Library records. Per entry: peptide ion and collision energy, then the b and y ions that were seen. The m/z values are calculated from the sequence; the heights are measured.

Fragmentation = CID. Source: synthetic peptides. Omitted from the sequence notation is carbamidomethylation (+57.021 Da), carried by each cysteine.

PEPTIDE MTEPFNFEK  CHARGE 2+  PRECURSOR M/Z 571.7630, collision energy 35
233.095 118 b2
269.137 1 y4^2
276.155 14 y2
342.671 3 y5^2
362.138 113 b3
391.198 22 y6^2
423.224 33 y3
455.719 39 y7^2
459.191 3 b4
506.243 29 y8^2
537.267 40 y4
606.259 9 b5
684.335 20 y5
720.302 17 b6
781.388 999 y6
867.371 11 b7
910.430 471 y7
996.413 27 b8
1011.478 168 y8

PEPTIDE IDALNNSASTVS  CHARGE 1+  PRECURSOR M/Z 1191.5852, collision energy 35
393.198 8 y4
413.239 6 b4
464.235 7 y5
527.282 13 b5
551.267 16 y6
641.325 64 b6
665.310 41 y7
728.357 55 b7
779.353 62 y8
799.394 167 b8
886.427 84 b9
892.437 61 y9
963.474 75 y10
987.474 168 b10
1078.501 7 y11
1086.543 999 b11

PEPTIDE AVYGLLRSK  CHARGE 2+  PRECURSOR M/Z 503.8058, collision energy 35
147.113 3 y1
171.113 45 b2
234.145 25 y2
252.169 1 y4^2
308.711 15 y5^2
334.176 31 b3
337.221 22 y6^2
390.246 77 y3
391.198 46 b4
418.753 999 y7^2
468.287 62 y8^2
503.330 1 y4
504.282 3 b5
616.414 84 y5
617.366 35 b6
673.436 308 y6
773.467 46 b7
836.499 301 y7
860.499 26 b8
935.567 1 y8

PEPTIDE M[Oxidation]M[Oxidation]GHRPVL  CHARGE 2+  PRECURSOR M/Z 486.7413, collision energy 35
231.170 97 y2
245.083 1 b4^2
295.078 157 b2
311.195 47 y5^2
323.133 24 b5^2
328.223 299 y3
339.706 83 y6^2
352.100 50 b3
371.660 73 b6^2
413.224 130 y7^2
421.194 999 b7^2
489.158 2 b4
621.383 187 y5
645.260 385 b5
678.405 557 y6
742.312 3 b6
825.440 26 y7
841.381 8 b7

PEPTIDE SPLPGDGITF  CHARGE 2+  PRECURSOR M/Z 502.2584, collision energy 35
166.086 466 y1
185.092 51 b2
267.134 689 y2
298.176 258 b3
380.218 25 y3
395.229 24 b4
437.239 65 y4
452.250 69 b5
552.266 28 y5
567.277 45 b6
609.288 50 y6
624.299 32 b7
706.341 526 y7
737.383 999 b8
819.425 56 y8
838.430 974 b9
916.477 2 y9

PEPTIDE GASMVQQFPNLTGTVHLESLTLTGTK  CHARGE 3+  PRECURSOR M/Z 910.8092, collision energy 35
260.160 1 y5^2
305.182 6 y3
347.138 20 b4
367.226 3 y7^2
406.230 13 y4
446.207 99 b5
475.264 6 y9^2
519.314 9 y5
574.265 55 b6
600.335 41 y11^2
620.361 26 y6
649.869 17 y12^2
700.393 21 y13^2
702.324 114 b7
728.904 126 y14^2
733.445 17 y7
820.477 39 y8
849.392 234 b8
892.991 43 y17^2
941.518 999 y18^2
949.520 54 y9
999.491 2 b19^2
1062.604 59 y10
1106.557 4 b21^2
1173.572 23 b11
1199.663 68 y11
1213.623 2 b23^2
1242.134 2 b24^2
1258.165 24 y23^2
1274.620 23 b12
1298.731 17 y12
1331.641 4 b13
1337.199 2 y25^2
1399.779 4 y13
1432.689 6 b14
1456.801 26 y14
1531.757 5 b15
1557.848 15 y15
1670.932 3 y16
1781.900 1 b17
1784.975 1 y17
1882.028 11 y18

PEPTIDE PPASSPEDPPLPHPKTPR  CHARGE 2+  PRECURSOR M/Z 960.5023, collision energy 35
272.172 2 y2
353.182 5 b4
373.219 8 y3
440.214 13 b5
501.314 7 y4
537.267 4 b6
570.338 20 y10^2
598.367 38 y5
666.309 26 b7
692.373 11 y12^2
710.349 8 b14^2
735.426 8 y6
740.899 6 y13^2
774.396 15 b15^2
781.336 768 b8
832.479 42 y7
863.450 28 y16^2
873.446 9 b17^2
878.389 17 b9
911.976 33 y17^2
945.563 39 y8
1042.616 4 y9
1088.526 11 b11
1139.668 999 y10
1254.695 11 y11
1322.638 27 b13
1383.738 4 y12
1419.690 5 b14
1480.791 18 y13
1547.785 35 b15
1567.823 7 y14
1654.855 1 y15
1725.892 4 y16
1745.886 5 b17
1822.945 1 y17

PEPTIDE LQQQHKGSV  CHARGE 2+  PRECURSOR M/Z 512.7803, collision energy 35
205.118 32 y2
242.150 430 b2
262.140 30 y3
264.150 14 y5^2
318.167 15 b5^2
328.180 5 y6^2
370.208 149 b3
382.214 111 b6^2
390.235 361 y4
392.209 130 y7^2
410.725 111 b7^2
454.241 999 b8^2
456.238 361 y8^2
498.267 159 b4
527.294 276 y5
635.326 183 b5
655.352 152 y6
763.421 161 b6
783.411 503 y7
820.442 65 b7
907.474 64 b8
911.469 9 y8

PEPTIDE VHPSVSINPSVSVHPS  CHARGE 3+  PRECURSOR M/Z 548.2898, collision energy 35
203.103 133 y2
211.113 10 b4^2
220.119 37 y4^2
237.135 190 b2
304.164 14 b6^2
313.169 12 y6^2
334.187 31 b3
340.162 77 y3
360.706 53 b7^2
405.211 999 y8^2
417.727 526 b8^2
421.219 30 b4
439.230 107 y4
462.233 347 y9^2
466.253 96 b9^2
509.769 175 b10^2
518.775 146 y10^2
520.288 663 b5
526.262 332 y5
559.304 78 b11^2
562.291 30 y11^2
602.820 98 b12^2
607.320 136 b6
625.330 262 y6
652.354 42 b13^2
655.341 57 y13^2
703.867 140 y14^2
712.362 172 y7
720.404 445 b7
769.410 97 b15^2
772.397 17 y15^2
809.415 444 y8
834.447 411 b8
923.458 30 y9
931.500 4 b9
1018.532 9 b10
1036.542 3 y10
1204.632 1 b12
1222.643 1 y12
1309.675 1 y13

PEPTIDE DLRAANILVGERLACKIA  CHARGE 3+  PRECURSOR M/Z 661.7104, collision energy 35
193.113 1 b3^2
203.139 26 y2
229.118 15 b2
246.136 8 y4^2
264.150 5 b5^2
321.172 5 b6^2
331.234 23 y3
338.197 4 y6^2
377.714 35 b7^2
385.219 18 b3
416.247 26 y7^2
434.256 33 b8^2
456.257 16 b4
491.265 37 y4
509.279 48 y9^2
512.301 18 b10^2
527.294 31 b5
558.813 37 y10^2
562.302 35 y5
576.822 12 b11^2
615.355 23 y11^2
641.337 152 b6
654.873 24 b12^2
675.386 22 y6
711.415 100 b13^2
746.933 334 b14^2
754.421 189 b7
764.437 36 y14^2
799.956 64 y15^2
826.949 477 b15^2
831.487 23 y7
867.505 109 b8
890.996 999 b16^2
934.549 14 y17^2
947.538 54 b17^2
960.530 13 y8
966.573 32 b9
1017.551 50 y9
1023.595 22 b10
1116.619 33 y10
1152.637 24 b11
1229.703 5 y11
1308.738 1 b12

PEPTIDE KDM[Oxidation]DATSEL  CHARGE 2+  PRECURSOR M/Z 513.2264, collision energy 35
244.129 21 b2
261.145 81 y2
289.118 2 b5^2
339.642 22 b6^2
348.177 235 y3
383.158 13 b7^2
391.165 46 b3
447.679 438 b8^2
449.224 196 y4
506.192 31 b4
520.261 6 y5
577.229 225 b5
635.288 40 y6
678.276 530 b6
765.308 312 b7
782.324 13 y7
894.351 999 b8
897.351 14 y8

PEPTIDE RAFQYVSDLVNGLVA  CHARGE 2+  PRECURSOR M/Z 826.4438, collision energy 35
302.207 4 y3
359.229 11 y4
375.214 3 b3
473.272 21 y5
484.235 4 b8^2
503.272 17 b4
540.777 12 b9^2
572.340 16 y6
590.311 23 b10^2
647.333 19 b11^2
666.336 35 b5
675.844 354 b12^2
685.424 18 y7
732.386 502 b13^2
765.404 102 b6
781.920 999 b14^2
800.451 25 y8
852.436 21 b7
887.483 25 y9
967.463 24 b8
986.552 11 y10
1080.547 51 b9
1149.615 14 y11
1179.616 140 b10
1277.674 5 y12
1293.659 41 b11
1350.680 17 b12
1424.742 2 y13
1463.764 28 b13

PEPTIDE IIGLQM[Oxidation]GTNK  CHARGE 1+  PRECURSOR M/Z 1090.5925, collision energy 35
362.203 20 y3
397.281 31 b4
419.225 184 y4
525.340 107 b5
566.260 404 y5
672.375 146 b6
694.319 217 y6
729.396 91 b7
807.403 205 y7
830.444 136 b8
864.424 999 y8
944.487 529 b9
977.508 119 y9

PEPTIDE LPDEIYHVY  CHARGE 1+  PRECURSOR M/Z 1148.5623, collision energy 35
326.171 1 b3
418.208 32 y3
455.214 20 b4
568.298 15 b5
581.272 46 y4
694.356 16 y5
731.361 34 b6
823.398 58 y6
868.420 289 b7
938.425 64 y7
967.488 999 b8
1035.478 16 y8